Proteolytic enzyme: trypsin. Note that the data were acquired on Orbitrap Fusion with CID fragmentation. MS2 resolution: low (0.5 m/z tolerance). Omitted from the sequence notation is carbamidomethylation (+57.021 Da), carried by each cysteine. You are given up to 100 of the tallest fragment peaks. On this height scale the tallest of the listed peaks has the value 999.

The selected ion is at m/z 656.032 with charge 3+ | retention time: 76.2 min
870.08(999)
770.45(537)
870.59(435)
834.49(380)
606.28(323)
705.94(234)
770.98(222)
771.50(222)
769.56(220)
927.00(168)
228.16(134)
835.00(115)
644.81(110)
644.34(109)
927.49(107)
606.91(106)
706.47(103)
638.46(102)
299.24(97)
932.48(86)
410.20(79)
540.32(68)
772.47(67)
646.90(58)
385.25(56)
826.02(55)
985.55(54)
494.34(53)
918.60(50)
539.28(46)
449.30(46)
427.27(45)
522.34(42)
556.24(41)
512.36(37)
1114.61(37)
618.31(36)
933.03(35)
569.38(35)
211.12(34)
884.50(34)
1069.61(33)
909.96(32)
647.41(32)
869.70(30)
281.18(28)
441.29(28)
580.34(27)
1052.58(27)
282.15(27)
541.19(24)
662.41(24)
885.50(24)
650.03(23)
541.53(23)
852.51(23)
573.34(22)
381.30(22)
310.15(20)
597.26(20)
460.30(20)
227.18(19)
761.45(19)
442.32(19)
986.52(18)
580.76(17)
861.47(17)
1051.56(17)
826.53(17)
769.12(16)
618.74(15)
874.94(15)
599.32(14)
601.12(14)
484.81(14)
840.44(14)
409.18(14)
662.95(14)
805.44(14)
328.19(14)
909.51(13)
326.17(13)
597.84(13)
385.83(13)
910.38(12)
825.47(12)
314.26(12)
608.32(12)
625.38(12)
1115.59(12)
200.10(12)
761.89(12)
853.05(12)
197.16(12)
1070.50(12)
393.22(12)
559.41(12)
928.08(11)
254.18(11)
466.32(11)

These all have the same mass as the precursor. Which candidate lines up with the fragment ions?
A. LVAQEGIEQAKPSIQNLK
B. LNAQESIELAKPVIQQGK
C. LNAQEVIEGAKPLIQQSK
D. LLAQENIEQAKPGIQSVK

B fits best. b and y ions with a match: 6 for A, 23 for B, 12 for C and 8 for D.

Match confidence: 0.99
Marked peaks: b2-NH3 at 211.12 | b2 at 228.16 | b3-H2O at 281.18 | b3 at 299.24 | b4 at 427.27 | y4 at 460.30 | b5-NH3 at 539.28 | b5 at 556.24 | y5 at 573.34 | y11 2+ at 606.28 | y12 2+ at 662.41 | y13 2+ at 705.94 | y7 at 769.56 | y14 2+ at 770.45 | y15 2+ at 834.49 | y16 2+ at 870.08 | y17 2+ at 927.00 | b10 at 1069.61 | b10 M+1 at 1070.50